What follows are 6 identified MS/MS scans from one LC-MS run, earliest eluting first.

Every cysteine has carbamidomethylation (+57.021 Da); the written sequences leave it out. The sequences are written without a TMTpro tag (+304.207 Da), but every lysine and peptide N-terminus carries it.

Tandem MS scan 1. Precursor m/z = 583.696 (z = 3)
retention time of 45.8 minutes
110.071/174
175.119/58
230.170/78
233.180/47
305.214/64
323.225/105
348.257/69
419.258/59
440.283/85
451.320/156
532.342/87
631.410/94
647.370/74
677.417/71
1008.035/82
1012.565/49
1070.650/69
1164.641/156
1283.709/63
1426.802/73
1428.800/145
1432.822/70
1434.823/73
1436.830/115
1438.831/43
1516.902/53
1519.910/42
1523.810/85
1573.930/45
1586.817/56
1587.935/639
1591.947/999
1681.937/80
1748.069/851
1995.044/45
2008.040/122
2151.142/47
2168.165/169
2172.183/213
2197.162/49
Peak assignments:
* 451.320 = y1 +K
* 1012.565 = y6
* 1070.650 = b4
* 305.214 = intact tag
Candidate peptides: {"KGFEVEK": "very likely, 85%", "KDLFGEK": "long shot, 5%"}
Modified residues: only the fixed ones | Molecular formula: C62[13C]21H136N12[15N]6O21 | Theoretical neutral mass: 1748.0654 Da | Bond coverage: 3 of 6 | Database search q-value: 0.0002

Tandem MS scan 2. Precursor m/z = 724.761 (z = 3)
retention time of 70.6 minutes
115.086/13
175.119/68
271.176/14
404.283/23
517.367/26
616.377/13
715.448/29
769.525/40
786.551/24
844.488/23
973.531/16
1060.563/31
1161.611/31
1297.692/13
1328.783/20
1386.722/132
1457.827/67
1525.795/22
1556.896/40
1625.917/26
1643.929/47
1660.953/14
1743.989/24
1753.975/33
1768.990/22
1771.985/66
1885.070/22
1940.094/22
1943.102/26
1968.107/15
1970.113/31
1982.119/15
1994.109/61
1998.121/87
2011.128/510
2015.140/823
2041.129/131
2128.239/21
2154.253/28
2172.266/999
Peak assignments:
* 175.119 = y1 +R
* 616.377 = y5
* 715.448 = y6 +V
* 844.488 = y7 +E
* 973.531 = y8 +E
* 1060.563 = y9 +S
* 1161.611 = y10 +T
* 1386.722 = y12 +PQ
* 1768.990 = y15 +LLR
* 404.283 = b1 +V
* 517.367 = b2 +L
* 786.551 = b4 +LR
* 1328.783 = b9
* 1457.827 = b10 +E
* 1556.896 = b11 +V
* 1643.929 = b12 +S
* 1771.985 = b13 +Q
* 1885.070 = b14 +I
* 271.176 = y2-NH3
* 1525.795 = y13-NH3
* 769.525 = b4-NH3
* 1625.917 = b12-H2O
* 1753.975 = b13-H2O
* 1743.989 = a13
* 2172.266 = precursor
Candidate peptides: {"VLLRPQTSEEVSQILR": "near certain, 99%"}
Modified residues: only the fixed ones | Molecular formula: C89[13C]7H167N25[15N]2O29 | Theoretical neutral mass: 2171.2599 Da | Bond coverage: 13 of 15 | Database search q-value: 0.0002

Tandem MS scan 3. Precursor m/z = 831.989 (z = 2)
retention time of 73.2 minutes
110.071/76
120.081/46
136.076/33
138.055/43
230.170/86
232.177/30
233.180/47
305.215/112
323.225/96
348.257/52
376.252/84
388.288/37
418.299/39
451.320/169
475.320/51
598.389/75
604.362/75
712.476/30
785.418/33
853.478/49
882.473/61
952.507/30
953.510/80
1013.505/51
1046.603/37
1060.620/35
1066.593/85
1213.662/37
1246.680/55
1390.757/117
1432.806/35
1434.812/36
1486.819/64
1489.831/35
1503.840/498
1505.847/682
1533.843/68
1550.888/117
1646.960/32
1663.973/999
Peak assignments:
* 451.320 = y1 +K
* 598.389 = y2 +F
* 376.252 = b1 +A
* 475.320 = b2 +V
* 604.362 = b3 +E
* 952.507 = b6 +YNA
* 348.257 = a1
* 120.081 = F immonium
* 136.076 = Y immonium
* 305.215 = intact tag
Candidate peptides: {"AVEYNALFK": "very likely, 90%"}
Modified residues: only the fixed ones | Molecular formula: C66[13C]14H125N13[15N]4O20 | Theoretical neutral mass: 1661.9638 Da | Bond coverage: 6 of 8 | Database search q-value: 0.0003

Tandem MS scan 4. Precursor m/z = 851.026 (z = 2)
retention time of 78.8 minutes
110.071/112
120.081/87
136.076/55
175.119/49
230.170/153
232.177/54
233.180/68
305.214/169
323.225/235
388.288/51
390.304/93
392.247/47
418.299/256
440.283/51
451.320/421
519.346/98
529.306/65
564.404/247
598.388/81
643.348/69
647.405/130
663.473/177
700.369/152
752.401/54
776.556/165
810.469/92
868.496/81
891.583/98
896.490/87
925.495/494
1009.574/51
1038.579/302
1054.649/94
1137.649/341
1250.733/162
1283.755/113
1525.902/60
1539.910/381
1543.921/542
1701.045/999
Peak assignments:
* 451.320 = y1 +K
* 564.404 = y2 +I
* 663.473 = y3 +V
* 776.556 = y4 +I
* 891.583 = y5 +D
* 1054.649 = y6 +Y
* 1283.755 = y8 +TQ
* 418.299 = b1 +L
* 519.346 = b2 +T
* 647.405 = b3 +Q
* 810.469 = b4 +Y
* 925.495 = b5 +D
* 1038.579 = b6 +I
* 1137.649 = b7 +V
* 1250.733 = b8 +I
* 390.304 = a1
* 1701.045 = precursor
* 136.076 = Y immonium
* 305.214 = intact tag
Candidate peptides: {"LTQYDIVIK": "near certain, 99%"}
Modified residues: only the fixed ones | Molecular formula: C67[13C]14H135N13[15N]4O21 | Theoretical neutral mass: 1700.0370 Da | Bond coverage: 8 of 8 | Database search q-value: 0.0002

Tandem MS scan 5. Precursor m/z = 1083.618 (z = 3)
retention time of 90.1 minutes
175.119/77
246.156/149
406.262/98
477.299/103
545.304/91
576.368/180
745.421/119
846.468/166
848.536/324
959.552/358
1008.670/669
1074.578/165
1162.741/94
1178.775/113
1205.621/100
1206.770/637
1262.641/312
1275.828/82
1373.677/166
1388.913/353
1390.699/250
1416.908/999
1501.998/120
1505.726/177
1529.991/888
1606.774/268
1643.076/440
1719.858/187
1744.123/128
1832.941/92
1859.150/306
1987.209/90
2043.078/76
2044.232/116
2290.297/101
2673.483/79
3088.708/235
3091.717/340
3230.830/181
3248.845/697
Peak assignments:
* 175.119 = y1 +R
* 246.156 = y2 +A
* 545.304 = y5 +AVE
* 745.421 = y7 +SL
* 846.468 = y8 +T
* 959.552 = y9 +L
* 1074.578 = y10 +D
* 1205.621 = y11 +M
* 1262.641 = y12 +G
* 1390.699 = y13 +Q
* 1505.726 = y14 +D
* 1606.774 = y15 +T
* 1719.858 = y16 +L
* 1832.941 = y17 +I
* 2043.078 = y19 +PI
* 2673.483 = y22 +KPT
* 406.262 = b1 +T
* 477.299 = b2 +A
* 576.368 = b3 +V
* 1008.670 = b4 +K
* 1206.770 = b6 +PT
* 1416.908 = b8 +PI
* 1529.991 = b9 +I
* 1643.076 = b10 +L
* 1744.123 = b11 +T
* 1859.150 = b12 +D
* 1987.209 = b13 +Q
* 2044.232 = b14 +G
* 2290.297 = b16 +MD
* 1373.677 = y13-NH3
* 1178.775 = a6
* 1388.913 = a8
* 1501.998 = a9
* 3248.845 = precursor
Candidate peptides: {"TAVKPTPIILTDQGMDLTSLAVEAR": "near certain, 99%"}
Modified residues: only the fixed ones | Molecular formula: C131[13C]14H248N32[15N]4O44S | Theoretical neutral mass: 3247.8347 Da | Bond coverage: 19 of 24 | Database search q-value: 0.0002

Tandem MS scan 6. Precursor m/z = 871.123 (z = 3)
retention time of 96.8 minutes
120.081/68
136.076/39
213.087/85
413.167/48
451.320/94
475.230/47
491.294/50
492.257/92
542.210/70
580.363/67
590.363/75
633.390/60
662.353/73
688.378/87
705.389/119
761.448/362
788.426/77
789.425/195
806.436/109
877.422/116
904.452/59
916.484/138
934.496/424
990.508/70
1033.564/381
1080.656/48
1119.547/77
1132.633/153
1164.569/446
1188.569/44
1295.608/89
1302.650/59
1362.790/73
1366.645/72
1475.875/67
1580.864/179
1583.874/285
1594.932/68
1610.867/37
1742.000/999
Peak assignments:
* 492.257 = y4
* 688.378 = y6 +PV
* 789.425 = y7 +T
* 904.452 = y8 +D
* 1164.569 = y10 +PY
* 1295.608 = y11 +M
* 1366.645 = y12 +A
* 491.294 = b1 +W
* 590.363 = b2 +V
* 705.389 = b3 +D
* 806.436 = b4 +T
* 934.496 = b5 +Q
* 1033.564 = b6 +V
* 1132.633 = b7 +V
* 475.230 = y4-NH3
* 788.426 = b4-H2O
* 916.484 = b5-H2O
* 136.076 = Y immonium
Candidate peptides: {"WVDTQVVLAMPYDTPVPGYR": "near certain, 99%"}
Modified residues: only the fixed ones | Molecular formula: C115[13C]7H184N26[15N]2O33S | Theoretical neutral mass: 2610.3477 Da | Bond coverage: 14 of 19 | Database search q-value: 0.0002

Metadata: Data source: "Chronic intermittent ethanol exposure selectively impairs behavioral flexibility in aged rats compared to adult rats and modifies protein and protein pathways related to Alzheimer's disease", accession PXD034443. Derived from Rattus norvegicus. Sample details: material: hippocampus; time: aged (70 weeks old at start); tmt mix: ethanol gavage and water gavage rats; fraction: 10. Protein digestion was performed with trypsin. Acquisition was done on Q Exactive HF.